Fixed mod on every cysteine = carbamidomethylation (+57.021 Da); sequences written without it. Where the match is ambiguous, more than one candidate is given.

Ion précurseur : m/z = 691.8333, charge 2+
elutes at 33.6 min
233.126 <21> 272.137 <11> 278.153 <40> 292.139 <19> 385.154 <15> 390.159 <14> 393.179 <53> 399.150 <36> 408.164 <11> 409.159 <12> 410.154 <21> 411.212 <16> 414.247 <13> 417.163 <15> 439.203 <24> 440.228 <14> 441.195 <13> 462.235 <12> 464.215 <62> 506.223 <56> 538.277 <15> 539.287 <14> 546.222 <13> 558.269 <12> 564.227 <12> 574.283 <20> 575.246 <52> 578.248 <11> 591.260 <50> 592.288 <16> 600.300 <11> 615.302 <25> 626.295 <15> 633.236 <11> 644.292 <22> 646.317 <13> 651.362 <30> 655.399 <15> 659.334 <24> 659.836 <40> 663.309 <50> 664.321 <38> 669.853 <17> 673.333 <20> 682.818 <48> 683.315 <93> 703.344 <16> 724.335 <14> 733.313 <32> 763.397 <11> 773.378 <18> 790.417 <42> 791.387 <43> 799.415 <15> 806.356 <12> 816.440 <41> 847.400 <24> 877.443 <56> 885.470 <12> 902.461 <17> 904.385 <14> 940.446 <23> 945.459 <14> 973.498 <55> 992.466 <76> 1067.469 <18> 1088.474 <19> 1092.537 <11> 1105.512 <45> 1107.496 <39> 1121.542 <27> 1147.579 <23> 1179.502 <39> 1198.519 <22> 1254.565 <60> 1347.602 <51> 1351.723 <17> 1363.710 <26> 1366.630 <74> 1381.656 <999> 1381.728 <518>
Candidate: KFDDSVVQADMK
Confidence: 99%
Modifications: none | Share of listed intensity explained: 21% | Cleavages seen: 9 of 11 | Precursor neutral mass: 1381.652 Da | Order taken from the database: M11-K12
Fragment annotation: 278.153: y2 | 393.179: y3 | 417.163: internal DDSV | 464.215: y4 | 506.223: b4 | 575.246: b5-H2O | 673.333: y6-H2O | 683.315: parent-NH3²⁺ | 763.397: a7 | 773.378: b7-H2O | 790.417: y7 | 791.387: b7 | 877.443: y8 | 992.466: y9 | 1105.512: b10 | 1107.496: y10 | 1254.565: y11

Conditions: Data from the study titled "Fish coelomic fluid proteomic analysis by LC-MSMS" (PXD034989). Peptides were produced with trypsin as the protease. Tandem mass spectra were obtained on timsTOF Pro.